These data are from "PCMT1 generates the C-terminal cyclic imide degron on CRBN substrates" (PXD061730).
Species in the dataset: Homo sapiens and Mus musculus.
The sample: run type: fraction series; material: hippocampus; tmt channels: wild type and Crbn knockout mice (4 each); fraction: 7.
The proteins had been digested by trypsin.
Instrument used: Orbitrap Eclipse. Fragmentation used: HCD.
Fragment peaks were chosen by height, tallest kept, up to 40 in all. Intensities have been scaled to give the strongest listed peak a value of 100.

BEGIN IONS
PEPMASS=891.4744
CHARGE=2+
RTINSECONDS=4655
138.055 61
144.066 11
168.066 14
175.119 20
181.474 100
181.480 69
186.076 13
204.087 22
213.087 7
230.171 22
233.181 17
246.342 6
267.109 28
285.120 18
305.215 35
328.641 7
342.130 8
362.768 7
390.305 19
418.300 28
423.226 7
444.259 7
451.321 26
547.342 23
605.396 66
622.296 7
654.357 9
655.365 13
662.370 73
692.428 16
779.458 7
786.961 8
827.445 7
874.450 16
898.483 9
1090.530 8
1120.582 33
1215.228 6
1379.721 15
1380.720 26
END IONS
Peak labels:
305.215: tag ion
342.130: int(EDP)
390.305: a(1)
418.300: b(1)
451.321: y(1)
547.342: b(2)
605.396: y(3)
662.370: b(3)
692.428: y(4)
779.458: y(5)
874.450: b(5)
1090.530: b(7)
1120.582: y(8)
Candidates, best first:
- [TMTpro]-LEDPDESSPGK[TMTpro]: very strong, 99%
PTMs: a TMTpro tag on the N-terminus and a TMTpro tag on K11
Molecular formula: C64[13C]14H126N14[15N]4O28
Error: +0.1 ppm
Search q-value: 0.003
Source protein: Raftlin-2 (Rftn2, Q8CHX7)
Position in protein: 8-18
Organism: Mus musculus
Observed mass: 1780.934 Da